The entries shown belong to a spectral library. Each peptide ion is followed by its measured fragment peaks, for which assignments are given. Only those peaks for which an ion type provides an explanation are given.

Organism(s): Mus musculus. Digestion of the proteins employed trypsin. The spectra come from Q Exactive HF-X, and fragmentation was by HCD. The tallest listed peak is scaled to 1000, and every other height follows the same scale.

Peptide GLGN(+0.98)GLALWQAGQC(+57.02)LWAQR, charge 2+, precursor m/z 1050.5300
159.0921=122 imm W
171.1134=122 b2
175.1197=610 y1
228.1346=110 b3
303.1788=220 y2
343.1615=102 b4
357.1841=113 y3-NH3
374.2145=579 y3
400.1824=101 b5
495.2574=249 b6-H2O
556.3092=195 a7
560.2938=479 y4
566.2964=338 b7-H2O
584.3082=208 b7
669.3901=172 a8
673.3823=100 y5
679.3777=187 b8-H2O
697.3923=142 b8
833.4081=304 y6
961.4632=154 y7
1011.5270=97 b10
1018.4913=890 y8
1089.5269=849 y9
1200.5626=158 y10-NH3
1217.5852=824 y10
1403.6664=1000 y11
1516.7471=461 y12
1587.7810=289 y13
Assignment confidence: very high

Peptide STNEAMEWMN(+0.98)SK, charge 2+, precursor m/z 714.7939
102.0553=229 imm E
104.0537=158 imm M
129.1025=906 y1-H2O
130.0867=183 y1-NH3
147.1131=498 y1
161.0921=374 a2
171.0767=153 b2-H2O
189.0873=443 b2
234.1451=960 y2
315.1316=311 int(NEA)
349.1725=1000 y3
415.1467=188 b4-NH3
432.1742=235 b4
480.2119=506 y4
666.2856=513 y5
795.3384=487 y6
926.3770=794 y7
997.4078=676 y8
1126.4510=210 y9
1240.4980=270 y10
Assignment confidence: very high

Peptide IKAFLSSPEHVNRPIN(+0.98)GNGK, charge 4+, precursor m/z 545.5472
102.0553=38 imm E
110.0716=114 imm H
120.0812=201 imm F
129.1025=1000 y1-H2O
130.0861=42 y1-NH3
147.1130=82 y1
242.1862=103 b2
332.1964=42 int(AFL)
375.2009=107 y4
402.8806=50 y11+++
478.2491=71 y13+++
490.2306=59 y5
507.2578=38 y14+++
517.2771=86 y19++++
517.5262=141 y19++++ 13C
535.2924=58 y10++
573.9657=67 y16+++
603.8220=89 y11++
646.6643=77 y18+++
668.3428=49 y12++
689.3654=43 y19+++
700.3589=33 y7
716.8685=220 y13++
760.3853=108 y14++
795.3901=46 y15-NH3++
803.9013=267 y15++
860.4440=175 y16++
Assignment confidence: high

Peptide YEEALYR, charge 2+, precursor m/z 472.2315
102.0558=56 imm E
136.0760=1000 imm Y
158.0927=39 y1-NH3
175.1194=200 y1
265.1183=288 a2
293.1137=118 b2
338.1823=43 y2
451.2701=52 y3
522.3054=138 y4
633.3405=38 y5-H2O
634.3245=31 y5-NH3
651.3471=376 y5
762.3810=42 y6-H2O
780.3897=160 y6
Assignment confidence: very high

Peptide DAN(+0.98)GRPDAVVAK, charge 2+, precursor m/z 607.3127
129.1026=1000 y1-H2O
130.0863=185 y1-NH3
147.1129=565 y1
159.0767=273 a2
187.0719=459 b2
200.1396=247 y2-H2O
218.1504=541 y2
317.2193=143 y3
456.7672=567 y9++
487.3281=70 y5
514.2820=168 y10++
549.7997=294 y11++
727.3000=106 b7
798.3409=76 b8
996.4774=309 b10
1067.5093=208 b11
Assignment confidence: high